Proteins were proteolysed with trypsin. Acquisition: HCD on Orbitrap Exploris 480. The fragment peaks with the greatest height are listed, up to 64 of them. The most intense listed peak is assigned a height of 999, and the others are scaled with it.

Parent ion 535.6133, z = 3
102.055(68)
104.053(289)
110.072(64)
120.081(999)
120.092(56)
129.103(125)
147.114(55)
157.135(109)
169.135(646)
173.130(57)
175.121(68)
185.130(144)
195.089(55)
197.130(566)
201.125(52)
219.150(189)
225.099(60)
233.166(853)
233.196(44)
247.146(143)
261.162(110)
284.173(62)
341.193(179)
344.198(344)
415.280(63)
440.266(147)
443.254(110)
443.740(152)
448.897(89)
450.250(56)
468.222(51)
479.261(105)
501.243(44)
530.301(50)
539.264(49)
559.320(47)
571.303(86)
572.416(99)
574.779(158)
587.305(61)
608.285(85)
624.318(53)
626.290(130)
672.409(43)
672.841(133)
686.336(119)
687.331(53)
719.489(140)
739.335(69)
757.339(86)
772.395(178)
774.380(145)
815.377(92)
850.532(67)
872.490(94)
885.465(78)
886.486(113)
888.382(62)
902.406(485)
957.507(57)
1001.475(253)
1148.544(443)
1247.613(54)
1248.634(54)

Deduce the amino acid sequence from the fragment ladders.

The precursor sits at m/z 535.6133 with charge 3+, so the neutral mass is 1603.818 Da.

Start at 19.018 (water plus a proton) and follow the y series from the C-terminus:
y1 147.114: +128.096 = K
y2 284.173: +137.059 = H
y3 341.193: +57.020 = G
y4 440.266: +99.073 = V
y5 571.303: +131.037 = M
y6 686.336: +115.033 = a gap consistent with D
y7 815.377: +129.041 = E
y8 902.406: +87.029 = S
y9 1001.475: +99.069 = V
y10 1148.544: +147.069 = F
y11 1247.613: +99.069 = V
MH+ minus the last y ion: 357.21 = an unresolved gap

Partial sequence: [gap 357.21]VFVSE[gap 115.033]MVGHK.

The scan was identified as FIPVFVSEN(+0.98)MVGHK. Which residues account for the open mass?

357.21: FIP, 357.205 by calculation
115.033: N(+0.98), 115.027 by calculation
The whole peptide comes to 1603.807 Da, against 1603.818 measured.

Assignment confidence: confident
Peak assignments:
imm(F): 120.081
a2: 233.166
PV-CO internal: 169.135
PV internal: 197.130
y8: 902.406
y10: 1148.544
PVF internal: 344.198
imm(M): 104.053
y9: 1001.475
VF-CO internal: 219.150
y3: 341.193
y10 2+: 574.779
y4: 440.266
VF internal: 247.146
y12 2+: 672.841
y1-H2O: 129.103
y6: 686.336
b2: 261.162
y7: 815.377
y12 3+: 448.897
y5: 571.303
imm(E): 102.055
imm(H): 110.072
y2: 284.173
y1: 147.114
GH internal: 195.089
y11: 1247.613
y11 2+: 624.318
PVFVS internal: 530.301
y9 2+: 501.243